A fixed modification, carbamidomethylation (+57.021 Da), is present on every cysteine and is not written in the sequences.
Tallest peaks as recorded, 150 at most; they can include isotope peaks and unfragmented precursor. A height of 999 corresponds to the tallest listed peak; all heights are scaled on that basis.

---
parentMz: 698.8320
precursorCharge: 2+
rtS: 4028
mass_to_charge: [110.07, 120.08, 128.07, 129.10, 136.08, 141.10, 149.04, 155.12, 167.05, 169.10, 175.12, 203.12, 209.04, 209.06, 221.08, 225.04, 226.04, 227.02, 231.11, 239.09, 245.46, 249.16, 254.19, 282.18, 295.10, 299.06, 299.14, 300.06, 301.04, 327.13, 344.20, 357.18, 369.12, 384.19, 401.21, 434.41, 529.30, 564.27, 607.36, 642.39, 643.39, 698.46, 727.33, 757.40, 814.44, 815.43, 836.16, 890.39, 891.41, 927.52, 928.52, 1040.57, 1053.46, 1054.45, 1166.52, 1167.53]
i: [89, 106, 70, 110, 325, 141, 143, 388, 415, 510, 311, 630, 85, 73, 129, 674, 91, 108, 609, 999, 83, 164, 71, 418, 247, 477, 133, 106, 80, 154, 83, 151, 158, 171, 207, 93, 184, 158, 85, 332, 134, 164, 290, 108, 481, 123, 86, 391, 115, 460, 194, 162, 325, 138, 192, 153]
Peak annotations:
175.12 y1 +R
401.21 y3 +PE
564.27 y4 +Y
727.33 y5 +Y
890.39 y6 +Y
1053.46 y7 +Y
231.11 b2 +VM
344.20 b3 +L
384.19 y3-NH3
203.12 a2
136.08 immonium Y
Assignment: VMLYYYYPER (near certain, 99%)
Chemical formula: C68H93N13O17S; Calculated mass: 1395.6533 Da; Error: -2.8 ppm; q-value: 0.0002; Protein match: HD domain-containing protein (NITMOv2_0797, A0A0K2G9F1); Protein positions: 180-189; Organism: Nitrospira moscoviensis; Measured neutral mass: 1395.649 Da
Apparently also in the isolation window: TSPAILGDLPASVR, 2+, precursor 698.89. Ions: b4 357.18, y5 529.30, y6 642.39, y9 927.52

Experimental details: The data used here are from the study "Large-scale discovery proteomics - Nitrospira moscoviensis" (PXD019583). In terms of species, the sample is from Nitrospira moscoviensis. Recorded for this sample: run type: fraction series; strain: M-1; genome: NZ_CP011801.1; material: cells; medium: NOB mineral salts medium with nitrite; setting: membrane bioreactor, steady state; extract: soluble protein fraction, high pH reversed-phase fractionated; fraction: high pH fraction 5. Digestion: trypsin. Acquired on Q Exactive.